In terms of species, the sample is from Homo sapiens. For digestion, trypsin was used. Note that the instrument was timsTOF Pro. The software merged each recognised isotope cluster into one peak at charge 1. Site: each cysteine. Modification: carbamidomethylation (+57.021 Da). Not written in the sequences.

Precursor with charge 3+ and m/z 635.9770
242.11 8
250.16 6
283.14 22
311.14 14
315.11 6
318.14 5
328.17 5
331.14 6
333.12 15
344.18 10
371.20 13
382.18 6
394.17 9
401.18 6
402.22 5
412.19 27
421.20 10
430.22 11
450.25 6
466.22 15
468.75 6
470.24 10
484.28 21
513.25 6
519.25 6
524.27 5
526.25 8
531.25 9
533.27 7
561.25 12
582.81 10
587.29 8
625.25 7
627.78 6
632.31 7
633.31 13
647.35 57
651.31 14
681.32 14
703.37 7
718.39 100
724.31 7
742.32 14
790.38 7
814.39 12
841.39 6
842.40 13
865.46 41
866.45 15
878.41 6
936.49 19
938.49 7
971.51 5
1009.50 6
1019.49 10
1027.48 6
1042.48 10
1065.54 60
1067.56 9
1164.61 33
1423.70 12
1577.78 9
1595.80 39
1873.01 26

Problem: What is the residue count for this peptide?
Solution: 16 residues long.

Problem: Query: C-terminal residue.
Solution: Lysine (K)

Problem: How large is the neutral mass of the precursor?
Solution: 1904.909 Da, the result of (m/z minus 1.00728) times 3.

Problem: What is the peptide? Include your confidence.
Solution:
* FYTACVVEAFAYLHSK	very strong

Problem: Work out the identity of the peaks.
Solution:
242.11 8 unassigned
250.16 6 unassigned
283.14 22 a2
311.14 14 b2
315.11 6 unassigned
318.14 5 unassigned
328.17 5 unassigned
331.14 6 ACV internal
333.12 15 TAC internal
344.18 10 unassigned
371.20 13 unassigned
382.18 6 unassigned
394.17 9 b3-H2O
401.18 6 unassigned
402.22 5 unassigned
412.19 27 b3
421.20 10 unassigned
430.22 11 unassigned
450.25 6 unassigned
466.22 15 unassigned
468.75 6 y8^2+
470.24 10 unassigned
484.28 21 y4
513.25 6 unassigned
519.25 6 unassigned
524.27 5 y9-H2O^2+
526.25 8 unassigned
531.25 9 unassigned
533.27 7 y9^2+
561.25 12 unassigned
582.81 10 y10^2+
587.29 8 unassigned
625.25 7 b5-H2O
627.78 6 unassigned
632.31 7 unassigned
633.31 13 unassigned
647.35 57 y5
651.31 14 unassigned
681.32 14 unassigned
703.37 7 unassigned
718.39 100 y6
724.31 7 b6-H2O
742.32 14 b6
790.38 7 unassigned
814.39 12 unassigned
841.39 6 b7
842.40 13 unassigned
865.46 41 y7
866.45 15 unassigned
878.41 6 unassigned
936.49 19 y8
938.49 7 unassigned
971.51 5 unassigned
1009.50 6 unassigned
1019.49 10 unassigned
1027.48 6 unassigned
1042.48 10 unassigned
1065.54 60 y9
1067.56 9 unassigned
1164.61 33 y10
1423.70 12 y12
1577.78 9 y14-H2O
1595.80 39 y14
1873.01 26 unassigned

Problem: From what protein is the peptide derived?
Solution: cGMP-dependent protein kinase 1 (PRKG1, Q13976), residues 463 to 478.

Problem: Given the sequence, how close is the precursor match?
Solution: Computed m/z 635.9783, giving -2.1 ppm error.

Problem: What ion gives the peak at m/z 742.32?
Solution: The signal at m/z 742.32 corresponds to b6, namely the first 6 residues (FYTACV), charge 1+.